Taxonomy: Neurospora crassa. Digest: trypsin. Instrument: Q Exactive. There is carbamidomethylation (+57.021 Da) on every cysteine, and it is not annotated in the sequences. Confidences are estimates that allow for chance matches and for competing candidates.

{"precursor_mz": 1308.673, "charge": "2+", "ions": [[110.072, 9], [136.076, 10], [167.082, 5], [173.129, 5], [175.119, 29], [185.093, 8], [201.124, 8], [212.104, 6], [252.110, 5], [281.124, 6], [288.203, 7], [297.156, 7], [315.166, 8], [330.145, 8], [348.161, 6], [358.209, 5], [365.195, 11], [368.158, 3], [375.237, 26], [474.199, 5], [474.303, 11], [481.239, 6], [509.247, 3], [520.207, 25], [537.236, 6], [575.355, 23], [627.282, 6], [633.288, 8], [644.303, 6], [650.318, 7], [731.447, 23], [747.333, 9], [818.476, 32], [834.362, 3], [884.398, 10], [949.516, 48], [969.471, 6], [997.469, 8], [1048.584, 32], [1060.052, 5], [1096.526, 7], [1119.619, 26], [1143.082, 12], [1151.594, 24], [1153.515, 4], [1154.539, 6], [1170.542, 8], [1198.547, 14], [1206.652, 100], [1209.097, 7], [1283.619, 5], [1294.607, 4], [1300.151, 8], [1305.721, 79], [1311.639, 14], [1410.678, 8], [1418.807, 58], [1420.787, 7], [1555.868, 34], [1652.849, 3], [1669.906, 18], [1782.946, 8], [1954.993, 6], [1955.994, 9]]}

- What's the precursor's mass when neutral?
  2615.331 Da [(m/z − 1.00728) × 2].

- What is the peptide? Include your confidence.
    LSNPSYGDLNHLVSAVMSGVTVSLR | confident

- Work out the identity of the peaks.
  175.119 -> y1, 288.203 -> y2, 375.237 -> y3, 474.303 -> y4, 575.355 -> y5, 731.447 -> y7, 818.476 -> y8, 949.516 -> y9, 1048.584 -> y10, 1119.619 -> y11, 1206.652 -> y12, 1305.721 -> y13, 1418.807 -> y14, 1555.868 -> y15, 1669.906 -> y16, 1151.594 -> y22^2, 201.124 -> b2, 315.166 -> b3, 834.362 -> b8, 1198.547 -> b11, 1311.639 -> b12, 358.209 -> y3-NH3, 1143.082 -> y22-NH3^2, 297.156 -> b3-H2O, 481.239 -> b5-H2O, 644.303 -> b6-H2O, 1294.607 -> b12-NH3, 173.129 -> a2, 1300.151 -> p-NH3^2, 167.082 -> internal-PS-H2O, 185.093 -> internal-PS, 212.104 -> internal-NP, 252.110 -> internal-NH, 365.195 -> internal-LNH, 520.207 -> internal-PSYGD, 633.288 -> internal-PSYGDL, 110.072 -> immonium H, 136.076 -> immonium Y

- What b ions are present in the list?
  b2, b3, b8, b11 and b12.

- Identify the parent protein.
  Tubulin beta chain (tub-2, P05220), residues 217 to 241.